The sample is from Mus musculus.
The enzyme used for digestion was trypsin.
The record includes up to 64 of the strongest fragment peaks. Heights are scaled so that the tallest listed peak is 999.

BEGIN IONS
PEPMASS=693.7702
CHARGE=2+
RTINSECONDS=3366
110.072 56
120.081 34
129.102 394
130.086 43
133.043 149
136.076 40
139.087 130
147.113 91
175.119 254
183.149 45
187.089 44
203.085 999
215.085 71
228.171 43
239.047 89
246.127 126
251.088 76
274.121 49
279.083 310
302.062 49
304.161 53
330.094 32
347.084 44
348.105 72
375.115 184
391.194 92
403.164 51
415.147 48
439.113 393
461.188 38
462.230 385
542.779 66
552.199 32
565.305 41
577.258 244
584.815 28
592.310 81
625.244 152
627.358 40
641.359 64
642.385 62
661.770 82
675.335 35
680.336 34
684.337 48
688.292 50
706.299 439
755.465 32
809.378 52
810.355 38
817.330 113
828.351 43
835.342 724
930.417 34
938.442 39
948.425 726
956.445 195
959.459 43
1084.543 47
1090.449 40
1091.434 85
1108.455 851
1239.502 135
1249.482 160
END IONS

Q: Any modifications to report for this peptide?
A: Yes, the peptide has oxidation on M1 and carbamidomethylation on C3.

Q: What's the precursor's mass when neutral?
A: 1385.526 Da, where the mass equals 2 times (m/z − 1.00728).

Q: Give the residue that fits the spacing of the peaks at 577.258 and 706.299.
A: Between the peaks lies a gap of 129.041, matching glutamate (E), for which the residue mass is 129.043.

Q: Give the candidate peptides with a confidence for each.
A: M[+15.9949]MC[+57.0215]LEEDASER
Match probability: 0.90
Alternatives: MM[+15.9949]C[+57.0215]LEEDASER - 0.05
Localization is not certain.

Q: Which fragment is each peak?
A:
133.043: immonium C(cam)
175.119: y1
215.085: b2-CH4SO
246.127: internal C[+57.0215]L-CO
251.088: a2
274.121: internal C[+57.0215]L
279.083: b2
304.161: y2
375.115: b3-CH4SO
391.194: y3
403.164: internal C[+57.0215]LE
439.113: b3
462.230: y4
552.199: b4
577.258: y5
661.770: p-CH4SO^2
688.292: y6-H2O
706.299: y6
817.330: y7-H2O
835.342: y7
930.417: y8-H2O
948.425: y8
1090.449: y9-H2O
1091.434: y9-NH3
1108.455: y9
1239.502: y10

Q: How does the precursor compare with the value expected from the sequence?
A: The error is -0.2 ppm relative to the theoretical m/z of 693.7703.